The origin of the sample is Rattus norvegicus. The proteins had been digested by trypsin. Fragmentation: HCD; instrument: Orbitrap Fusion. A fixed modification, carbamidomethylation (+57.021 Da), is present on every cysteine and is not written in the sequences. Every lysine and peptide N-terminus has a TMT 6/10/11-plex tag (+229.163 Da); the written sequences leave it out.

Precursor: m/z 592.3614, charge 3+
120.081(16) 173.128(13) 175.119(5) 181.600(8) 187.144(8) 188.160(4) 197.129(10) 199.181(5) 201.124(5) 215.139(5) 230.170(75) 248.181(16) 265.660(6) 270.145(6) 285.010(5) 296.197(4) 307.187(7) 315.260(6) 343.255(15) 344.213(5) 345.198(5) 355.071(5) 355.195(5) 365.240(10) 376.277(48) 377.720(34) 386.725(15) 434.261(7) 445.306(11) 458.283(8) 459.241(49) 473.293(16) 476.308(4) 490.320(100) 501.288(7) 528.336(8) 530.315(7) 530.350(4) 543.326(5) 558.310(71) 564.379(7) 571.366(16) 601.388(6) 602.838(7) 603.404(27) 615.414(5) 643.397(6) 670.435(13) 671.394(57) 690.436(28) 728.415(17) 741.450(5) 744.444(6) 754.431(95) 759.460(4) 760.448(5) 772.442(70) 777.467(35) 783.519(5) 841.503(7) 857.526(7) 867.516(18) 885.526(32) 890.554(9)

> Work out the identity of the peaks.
{"376.277": "y1", "490.320": "y2", "603.404": "y3", "690.436": "y4", "777.467": "y5", "890.554": "y6", "344.213": "b1", "459.241": "b2", "558.310": "b3", "671.394": "b4", "772.442": "b5", "885.526": "b6", "473.293": "y2-NH3", "759.460": "y5-H2O", "760.448": "y5-NH3", "754.431": "b5-H2O", "867.516": "b6-H2O", "530.315": "a3", "643.397": "a4", "744.444": "a5", "857.526": "a6", "173.128": "int LS-CO", "187.144": "int LT-CO", "197.129": "int LT-H2O", "201.124": "int LS", "215.139": "int LT", "230.170": "tag ion"}

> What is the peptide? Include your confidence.
NDVLTLLSSINK - very strong

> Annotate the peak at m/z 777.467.
The ion y5 accounts for m/z 777.467: the last 5 residues (SSINK), charge 1+.

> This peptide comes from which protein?
Spectrin alpha chain, erythrocytic 1 (Spta1, D4A678), residues 999 to 1010.